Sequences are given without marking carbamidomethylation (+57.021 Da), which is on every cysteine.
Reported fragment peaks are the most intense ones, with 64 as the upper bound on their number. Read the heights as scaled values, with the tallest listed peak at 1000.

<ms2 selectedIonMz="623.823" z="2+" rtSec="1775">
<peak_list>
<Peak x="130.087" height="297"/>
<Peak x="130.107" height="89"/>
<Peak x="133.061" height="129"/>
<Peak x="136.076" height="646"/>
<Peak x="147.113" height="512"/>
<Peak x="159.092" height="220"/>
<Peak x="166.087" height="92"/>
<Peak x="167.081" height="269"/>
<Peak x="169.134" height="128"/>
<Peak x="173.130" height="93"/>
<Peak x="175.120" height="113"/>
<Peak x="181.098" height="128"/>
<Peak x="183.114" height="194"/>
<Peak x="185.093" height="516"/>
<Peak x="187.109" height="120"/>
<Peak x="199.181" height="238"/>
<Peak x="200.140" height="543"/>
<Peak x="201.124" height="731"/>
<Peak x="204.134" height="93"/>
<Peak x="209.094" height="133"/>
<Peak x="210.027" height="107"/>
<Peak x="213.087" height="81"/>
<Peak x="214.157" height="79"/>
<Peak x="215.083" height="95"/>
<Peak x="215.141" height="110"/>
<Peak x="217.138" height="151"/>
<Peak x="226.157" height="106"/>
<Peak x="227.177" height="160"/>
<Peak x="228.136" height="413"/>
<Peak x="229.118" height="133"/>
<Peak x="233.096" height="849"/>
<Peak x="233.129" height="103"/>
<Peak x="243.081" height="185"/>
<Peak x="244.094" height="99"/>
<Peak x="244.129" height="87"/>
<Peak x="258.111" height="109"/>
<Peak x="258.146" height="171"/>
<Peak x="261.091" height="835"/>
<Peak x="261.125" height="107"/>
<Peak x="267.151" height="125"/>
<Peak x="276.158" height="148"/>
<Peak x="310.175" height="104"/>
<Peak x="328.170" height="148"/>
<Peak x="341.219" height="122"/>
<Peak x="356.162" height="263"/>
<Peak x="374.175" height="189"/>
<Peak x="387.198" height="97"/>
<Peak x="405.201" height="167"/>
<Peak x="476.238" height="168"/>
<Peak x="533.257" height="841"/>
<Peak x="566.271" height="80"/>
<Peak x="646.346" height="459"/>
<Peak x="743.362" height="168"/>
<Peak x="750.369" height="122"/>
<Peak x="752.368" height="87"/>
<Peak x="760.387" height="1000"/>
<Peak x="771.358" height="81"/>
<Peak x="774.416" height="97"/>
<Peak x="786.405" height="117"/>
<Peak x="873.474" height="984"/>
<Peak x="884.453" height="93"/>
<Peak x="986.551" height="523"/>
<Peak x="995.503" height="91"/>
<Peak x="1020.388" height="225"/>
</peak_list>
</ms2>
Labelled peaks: 130.087 [y1-NH3]; 147.113 [y1]; 199.181 [int IL-CO]; 200.140 [int LN-CO]; 227.177 [int IL]; 228.136 [int LN]; 233.096 [a2]; 243.081 [b2-H2O]; 258.111 [int GAE]; 258.146 [y2-H2O]; 261.091 [b2]; 276.158 [y2]; 341.219 [int ILN]; 356.162 [b3-H2O]; 374.175 [b3]; 405.201 [y3]; 476.238 [y4]; 533.257 [y5]; 646.346 [y6]; 743.362 [y7-NH3]; 760.387 [y7]; 873.474 [y8]; 986.551 [y9]
ID: EMILNIGAEEK (prob. 99%)
Modified residues: none
Elemental formula: C53H91N13O19S
Matched intensity: 59%
Cleavages seen: 9 of 10
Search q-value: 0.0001
Measured neutral mass: 1245.631 Da
Stretches of unproven order: E1-M2

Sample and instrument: Sample conditions: organism: Plasmodium falciparum; strain: NF54; extract: streptavidin pull-down of biotinylated proteins; method: nanoLC-MS/MS Orbitrap Exploris 480 DDA positive mode. Digestion protease: trypsin. Frag. method: HCD.